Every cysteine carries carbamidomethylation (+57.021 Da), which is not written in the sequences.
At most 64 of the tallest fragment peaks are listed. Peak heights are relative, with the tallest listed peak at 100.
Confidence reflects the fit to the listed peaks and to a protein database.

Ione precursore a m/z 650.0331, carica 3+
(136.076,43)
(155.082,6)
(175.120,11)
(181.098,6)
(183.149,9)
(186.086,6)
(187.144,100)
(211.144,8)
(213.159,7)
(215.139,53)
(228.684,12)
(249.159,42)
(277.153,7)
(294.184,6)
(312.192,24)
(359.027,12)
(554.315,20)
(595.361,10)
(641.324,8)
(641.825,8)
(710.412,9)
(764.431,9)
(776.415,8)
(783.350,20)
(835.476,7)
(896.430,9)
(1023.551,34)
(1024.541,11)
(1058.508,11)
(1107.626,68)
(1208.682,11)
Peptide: TLVDTPITPQSSIGHILR (confidence 0.90)
PTMs: none; Calculated monoisotopic mass: 1947.0789 Da; Precursor error: -0.7 ppm; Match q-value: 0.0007; Precursor neutral mass: 1947.077 Da; Stretches of unproven order: T1-L2, V3-I7, P9-I13, G14-L17
Fragment ions: 175.12 y1+; 183.15 internal PI-CO; 187.14 a2+; 211.14 internal PI; 213.16 internal LV; 215.14 b2+; 312.19 internal TPI; 554.32 y10++; 595.36 y5+; 1107.63 y10+; 1208.68 y11+

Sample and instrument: Organism: Caenorhabditis elegans. Experimental condition: material: whole animals, neuronal proteins labelled by TurboID; genotype: pkc-1(nj3) loss of function; pan-neuronal TurboID; time: young adult; extract: streptavidin-enriched proteins, total peptides. Protein digestion was performed with trypsin. These are HCD spectra acquired on Q Exactive HF.